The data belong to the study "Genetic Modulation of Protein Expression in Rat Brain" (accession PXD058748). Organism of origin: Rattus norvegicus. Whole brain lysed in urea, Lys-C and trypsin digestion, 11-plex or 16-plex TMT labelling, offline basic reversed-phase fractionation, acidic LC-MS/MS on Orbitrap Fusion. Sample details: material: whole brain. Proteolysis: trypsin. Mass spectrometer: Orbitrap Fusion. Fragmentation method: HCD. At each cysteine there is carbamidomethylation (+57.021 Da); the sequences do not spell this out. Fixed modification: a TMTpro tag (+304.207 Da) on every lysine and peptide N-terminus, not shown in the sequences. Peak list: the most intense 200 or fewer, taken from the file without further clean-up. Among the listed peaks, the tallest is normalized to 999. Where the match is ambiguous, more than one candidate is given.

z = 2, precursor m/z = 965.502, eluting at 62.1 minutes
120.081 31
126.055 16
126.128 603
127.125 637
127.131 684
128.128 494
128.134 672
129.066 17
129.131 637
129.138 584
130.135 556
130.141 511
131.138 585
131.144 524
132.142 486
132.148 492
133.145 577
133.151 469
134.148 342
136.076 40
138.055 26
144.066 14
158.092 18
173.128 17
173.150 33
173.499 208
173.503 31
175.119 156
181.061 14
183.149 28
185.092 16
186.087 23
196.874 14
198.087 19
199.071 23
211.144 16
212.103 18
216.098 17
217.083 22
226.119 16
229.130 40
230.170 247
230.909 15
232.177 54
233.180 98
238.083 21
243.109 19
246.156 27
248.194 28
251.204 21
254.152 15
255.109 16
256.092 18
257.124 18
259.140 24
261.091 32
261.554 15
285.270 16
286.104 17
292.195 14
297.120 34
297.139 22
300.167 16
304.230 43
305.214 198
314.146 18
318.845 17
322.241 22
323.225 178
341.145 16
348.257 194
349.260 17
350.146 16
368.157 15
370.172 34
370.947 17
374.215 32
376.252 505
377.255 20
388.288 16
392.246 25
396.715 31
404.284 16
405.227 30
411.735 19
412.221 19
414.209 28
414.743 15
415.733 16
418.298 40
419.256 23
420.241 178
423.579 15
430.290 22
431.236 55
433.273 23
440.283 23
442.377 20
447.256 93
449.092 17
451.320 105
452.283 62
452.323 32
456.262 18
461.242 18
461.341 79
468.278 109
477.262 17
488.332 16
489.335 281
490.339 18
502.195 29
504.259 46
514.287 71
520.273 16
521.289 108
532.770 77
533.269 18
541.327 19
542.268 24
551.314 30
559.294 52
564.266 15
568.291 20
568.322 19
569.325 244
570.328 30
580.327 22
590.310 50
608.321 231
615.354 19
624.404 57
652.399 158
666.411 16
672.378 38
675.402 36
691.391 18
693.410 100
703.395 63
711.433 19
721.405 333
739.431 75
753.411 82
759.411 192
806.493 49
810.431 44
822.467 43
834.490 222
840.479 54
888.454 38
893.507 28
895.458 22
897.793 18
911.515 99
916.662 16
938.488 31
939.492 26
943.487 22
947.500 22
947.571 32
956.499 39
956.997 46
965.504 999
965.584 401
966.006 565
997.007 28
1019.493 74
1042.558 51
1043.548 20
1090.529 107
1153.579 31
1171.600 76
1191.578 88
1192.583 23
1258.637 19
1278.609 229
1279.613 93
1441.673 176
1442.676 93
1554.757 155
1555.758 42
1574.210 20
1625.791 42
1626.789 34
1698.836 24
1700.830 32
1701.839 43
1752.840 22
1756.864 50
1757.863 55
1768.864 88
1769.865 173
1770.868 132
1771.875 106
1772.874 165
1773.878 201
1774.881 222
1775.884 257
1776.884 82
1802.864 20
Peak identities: parent^2 965.504 | reporter ion 127.131 | reporter ion 128.134 | reporter ion 129.131 | reporter ion 127.125 | reporter ion 126.128 | reporter ion 131.138 | reporter ion 129.138 | reporter ion 133.145 | parent^2+i 966.006 | reporter ion 130.135 | reporter ion 131.144 | reporter ion 130.141 | b1 376.252 | reporter ion 128.128 | reporter ion 132.148 | reporter ion 132.142 | reporter ion 133.151 | reporter ion 134.148 | b2 489.335 | y13 1278.609 | intact tag 305.214 | a1 348.257 | y8 759.411 | y14 1441.673 | b3 652.399 | y1 175.119 | y15 1554.757 | y11 1090.529 | b6 911.515 | y14+i 1442.676 | y13+i 1279.613 | y12 1191.578 | a2 461.341 | b8 1171.600 | b4 739.431 | y10 1019.493 | a3 624.404 | y5 431.236 | b5 840.479 | y6 559.294 | b7 1042.558 | parent-18^2+i 956.997 | b5-18 822.467 | y15+i 1555.758 | y2-17 229.130 | immonium Y 136.076 | parent-18^2 956.499 | y7 672.378 | y9 888.454 | y4 374.215 | b8-18 1153.579 | y5-17 414.209 | b6-18 893.507 | y2 246.156 | y6-17 542.268 | y12+i 1192.583 | int. GGA 186.087 | b1+i 377.255 | a4 711.433 | b9 1258.637 | int. QGG 243.109 | y1-17 158.092 | int. QGGA 314.146 | b2+i 490.339 | int. GGAA 257.124 | a1+i 349.260 | y3-17 300.167
Best hit: ALYSTAMESIQGGAAR
Confidence: 99%
Other possibilities: none in contention
Chemical formula: C76[13C]7H137N21[15N]2O27S | Cleavages seen: 14 of 15 | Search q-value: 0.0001 | Protein: 1-phosphatidylinositol-4-phosphate 5-kinase (Pip5k1c, F1M8H6) | Location: 352-367 | Organism: Rattus norvegicus | Neutral mass: 1928.989 Da | Order not fixed by the main ion series: G13-A14